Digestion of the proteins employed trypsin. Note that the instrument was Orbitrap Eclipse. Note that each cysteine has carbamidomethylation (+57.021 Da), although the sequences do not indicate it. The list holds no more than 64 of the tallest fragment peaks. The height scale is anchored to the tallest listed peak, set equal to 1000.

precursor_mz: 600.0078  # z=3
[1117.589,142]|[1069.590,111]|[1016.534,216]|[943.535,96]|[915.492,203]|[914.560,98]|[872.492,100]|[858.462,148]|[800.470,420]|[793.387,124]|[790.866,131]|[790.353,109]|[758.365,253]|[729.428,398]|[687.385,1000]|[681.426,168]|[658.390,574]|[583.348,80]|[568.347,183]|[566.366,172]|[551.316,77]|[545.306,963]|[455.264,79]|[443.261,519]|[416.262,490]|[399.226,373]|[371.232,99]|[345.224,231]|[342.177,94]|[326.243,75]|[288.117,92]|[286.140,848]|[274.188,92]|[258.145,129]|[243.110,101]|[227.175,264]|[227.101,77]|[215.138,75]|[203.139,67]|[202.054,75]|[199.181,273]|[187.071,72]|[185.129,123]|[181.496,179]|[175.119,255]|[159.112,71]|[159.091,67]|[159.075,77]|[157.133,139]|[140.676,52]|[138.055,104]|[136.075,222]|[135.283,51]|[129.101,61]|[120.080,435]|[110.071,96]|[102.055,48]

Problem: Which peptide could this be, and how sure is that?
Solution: LLVNQITTGEALEAAVR (prob. 0.99)

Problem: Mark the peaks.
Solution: {"545.306": "y5", "658.390": "y6", "416.262": "y4", "729.428": "y7", "199.181": "a2", "227.175": "b2", "175.119": "y1", "345.224": "y3", "1016.534": "y10", "915.492": "y9", "568.347": "b5", "681.426": "b6", "858.462": "y8", "1117.589": "y11", "157.133": "internal AL-CO", "185.129": "internal AL", "1069.590": "b10", "243.110": "internal NQ", "342.177": "internal VNQ", "274.188": "y2", "288.117": "internal TGE", "455.264": "internal LVNQ", "159.075": "internal TG", "551.316": "b5-NH3", "215.138": "internal IT", "326.243": "b3", "187.071": "internal GE", "102.055": "Imm-E"}

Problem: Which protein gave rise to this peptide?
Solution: Ubiquitin-like domain-containing protein (TGME49_278780, S8ESJ2), residues 78 to 94.